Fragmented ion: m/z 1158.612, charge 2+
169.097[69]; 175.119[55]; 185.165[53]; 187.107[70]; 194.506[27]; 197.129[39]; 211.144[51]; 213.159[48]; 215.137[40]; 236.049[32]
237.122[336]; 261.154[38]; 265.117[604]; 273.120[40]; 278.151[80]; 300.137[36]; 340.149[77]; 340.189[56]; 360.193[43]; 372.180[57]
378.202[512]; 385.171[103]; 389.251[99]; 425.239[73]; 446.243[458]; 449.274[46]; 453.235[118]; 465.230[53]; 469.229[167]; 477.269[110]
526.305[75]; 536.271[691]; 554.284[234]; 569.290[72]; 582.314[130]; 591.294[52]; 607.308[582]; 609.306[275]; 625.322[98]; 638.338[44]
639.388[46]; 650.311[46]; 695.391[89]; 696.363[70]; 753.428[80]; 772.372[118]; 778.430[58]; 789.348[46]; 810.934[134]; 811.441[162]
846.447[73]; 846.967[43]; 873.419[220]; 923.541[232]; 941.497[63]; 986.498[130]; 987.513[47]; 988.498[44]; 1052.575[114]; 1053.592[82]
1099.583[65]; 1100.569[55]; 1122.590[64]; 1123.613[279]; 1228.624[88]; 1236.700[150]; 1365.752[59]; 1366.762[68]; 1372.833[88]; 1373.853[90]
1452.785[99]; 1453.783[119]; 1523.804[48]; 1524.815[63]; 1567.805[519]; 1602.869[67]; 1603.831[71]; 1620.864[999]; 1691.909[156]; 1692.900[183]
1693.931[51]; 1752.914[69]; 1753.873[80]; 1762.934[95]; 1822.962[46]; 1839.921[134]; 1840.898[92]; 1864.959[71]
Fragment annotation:
169.097: int(AP)
175.119: y1
197.129: int(LT-18)
215.137: int(LT)
340.149: b3
385.171: int(PASE)
389.251: y3
425.239: a4
453.235: b4
526.305: y4
536.271: b5-18
554.284: b5
569.290: int(PASEIA)
607.308: b6-18
625.322: b6
639.388: y5
696.363: b7
753.428: y6
810.934: y15(2+)
811.441: y15(2+) iso1
846.447: y16(2+)
923.541: y8
1052.575: y9
1123.613: y10
1236.700: y11
1365.752: y12
1366.762: y12 iso1
1452.785: y13
1453.783: y13 iso1
1523.804: y14
1524.815: y14 iso1
1602.869: y15-18
1603.831: y15-17
1620.864: y15
1691.909: y16
1692.900: y16 iso1
1762.934: y17
Candidate peptides:
1) [Gln->pyro-Glu]-QDLLTAAPASEIAEGLNLHTIR - 0.99
Modified residues: cyclisation to pyroglutamate on the N-terminus | Cleavages seen: 17 of 21 | Protein match: ADP-ribosylation factor-like protein 3 (ARL3, P36405) | Residues: 128-149 | Measured neutral mass: 2315.209 Da

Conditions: The sample was sourced from Homo sapiens. Recorded for this sample: material: retinal pigment epithelium, organelle-enriched fraction; clinical group: no AMD (Minnesota Grading System stage 1). Digestion: trypsin. Mass spectrometer used: Orbitrap Fusion Lumos.